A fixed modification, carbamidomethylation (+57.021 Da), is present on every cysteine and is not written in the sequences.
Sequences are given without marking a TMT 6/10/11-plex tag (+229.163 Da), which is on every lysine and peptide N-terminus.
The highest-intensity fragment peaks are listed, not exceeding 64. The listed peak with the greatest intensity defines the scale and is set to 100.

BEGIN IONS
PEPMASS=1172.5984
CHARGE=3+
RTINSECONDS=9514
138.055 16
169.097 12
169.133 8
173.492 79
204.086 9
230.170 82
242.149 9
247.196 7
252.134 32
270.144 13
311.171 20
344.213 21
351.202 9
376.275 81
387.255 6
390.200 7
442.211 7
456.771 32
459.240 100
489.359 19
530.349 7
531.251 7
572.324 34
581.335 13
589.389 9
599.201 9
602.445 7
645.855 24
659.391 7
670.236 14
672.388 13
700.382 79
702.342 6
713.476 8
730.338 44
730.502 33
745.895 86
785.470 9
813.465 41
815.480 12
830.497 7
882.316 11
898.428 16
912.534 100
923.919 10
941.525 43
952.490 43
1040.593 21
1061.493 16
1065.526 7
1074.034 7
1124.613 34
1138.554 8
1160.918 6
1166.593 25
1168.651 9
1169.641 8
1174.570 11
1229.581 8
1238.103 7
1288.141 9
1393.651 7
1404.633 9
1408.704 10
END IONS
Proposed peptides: {"NDLQLQVQAEQDNLADAEERCDQLIK at M+1": "probable"}
Neutral mass: 3514.773 Da (M+1 peak)
Peak annotations: 376.275 = y1; 489.359 = y2; 602.445 = y3; 730.502 = y4; 581.335 = y7++; 645.855 = y8++; 745.895 = y10++; 952.490 = y14++; 1074.034 = y16++; 1138.554 = y17++; 1238.103 = y19++; 344.213 = b1; 459.240 = b2; 572.324 = b3; 700.382 = b4; 813.465 = b5; 941.525 = b6; 1040.593 = b7; 1168.651 = b8; 713.476 = y4-NH3; 1065.526 = y16-NH3++; 1229.581 = y19-NH3++; 442.211 = b2-NH3; 672.388 = a4; 785.470 = a5; 1166.593 = precursor-NH3+++; 242.149 = internal LQ; 230.170 = tag ion

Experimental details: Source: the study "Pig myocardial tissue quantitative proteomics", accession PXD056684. organism=Sus scrofa domesticus. Myocardial proteins were digested with trypsin on 30K filters and labelled with TMT10plex. Peptides were separated on a 50 cm C18 nano-column with a 300 min gradient and analysed on an Orbitrap Fusion by DDA with HCD fragmentation. Digest: trypsin. Fragment spectra were generated by HCD and measured on Orbitrap Fusion.